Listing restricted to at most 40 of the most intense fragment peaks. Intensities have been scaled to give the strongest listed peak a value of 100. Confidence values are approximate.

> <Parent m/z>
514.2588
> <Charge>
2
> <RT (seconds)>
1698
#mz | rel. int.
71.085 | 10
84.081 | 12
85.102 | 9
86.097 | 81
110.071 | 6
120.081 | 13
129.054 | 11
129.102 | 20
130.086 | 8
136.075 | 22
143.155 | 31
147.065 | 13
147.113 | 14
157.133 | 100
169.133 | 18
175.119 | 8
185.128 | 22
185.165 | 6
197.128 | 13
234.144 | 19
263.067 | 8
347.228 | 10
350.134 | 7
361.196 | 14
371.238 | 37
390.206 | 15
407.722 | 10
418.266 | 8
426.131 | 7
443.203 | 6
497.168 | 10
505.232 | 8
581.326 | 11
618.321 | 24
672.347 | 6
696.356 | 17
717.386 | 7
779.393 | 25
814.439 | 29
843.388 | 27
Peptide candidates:
#1 AIM[Oxidation]DYAISK, very strong
Modified residues: oxidation on M3
Elemental formula: C45H74N10O15S
Monoisotopic mass: 1026.5056 Da
Error: -2.5 ppm
Backbone bonds with an ion: 7 of 8
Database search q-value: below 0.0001
Source protein: SGNH hydrolase-type esterase domain-containing protein (SMACR_08835, A0A8S8ZB01)
Location: 216-224
Organism: Sordaria macrospora
Order not fixed by the main ion series: A1-I2
Fragment matches: {"imm. K-NH3": 84.08, "imm. L/I": 86.10, "y1-H2O": 129.10, "y1-NH3": 130.09, "imm. Y": 136.08, "y1": 147.11, "a2": 157.13, "b2": 185.13, "y2": 234.14, "int(M[Oxidation]D)": 263.07, "y3": 347.23, "int(DYA)": 350.13, "y4": 418.27, "int(M[Oxidation]DY)": 426.13, "int(M[Oxidation]DYA)": 497.17, "y5": 581.33, "y6": 696.36, "y7-CH4SO": 779.39, "y7": 843.39}

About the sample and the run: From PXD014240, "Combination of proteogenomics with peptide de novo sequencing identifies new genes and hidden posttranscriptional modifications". The sample was prepared from Sordaria macrospora. Sample conditions: strain: R19027 (wild type); genotype: wild type; genome: PRJNA391581; material: mycelium; time: 7 days; medium: BMM liquid medium; method: trypsin digestion, pH 8. Enzyme used for proteolysis: trypsin.